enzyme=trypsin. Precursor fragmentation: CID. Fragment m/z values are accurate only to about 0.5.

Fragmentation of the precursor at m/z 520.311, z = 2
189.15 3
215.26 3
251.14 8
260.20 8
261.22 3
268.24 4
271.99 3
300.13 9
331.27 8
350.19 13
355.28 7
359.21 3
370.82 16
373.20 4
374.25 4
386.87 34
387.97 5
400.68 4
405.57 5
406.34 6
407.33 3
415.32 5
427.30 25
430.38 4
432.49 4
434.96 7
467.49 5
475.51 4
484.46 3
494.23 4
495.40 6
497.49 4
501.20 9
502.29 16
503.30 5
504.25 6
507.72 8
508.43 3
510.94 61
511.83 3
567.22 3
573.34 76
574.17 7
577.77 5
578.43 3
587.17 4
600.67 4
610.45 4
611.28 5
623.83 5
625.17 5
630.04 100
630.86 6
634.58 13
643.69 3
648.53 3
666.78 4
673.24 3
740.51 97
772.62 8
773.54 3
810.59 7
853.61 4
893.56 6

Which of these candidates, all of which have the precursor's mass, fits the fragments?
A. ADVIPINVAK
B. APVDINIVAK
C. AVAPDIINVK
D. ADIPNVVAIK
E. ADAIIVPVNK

D; ADIPNVVAIK. b and y ions with a match: 4 for A, 7 for B, 4 for C, 13 for D and 6 for E.

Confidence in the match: 99%
Identified fragments: 740.51 is y7; 510.94 is parent-H2O^2; 427.30 is y8^2; 370.82 is y7^2; 300.13 is b3; 331.27 is y3; 260.20 is y2; 893.56 is b9; 430.38 is y4; 853.61 is y8; 494.23 is b5-NH3; 610.45 is b6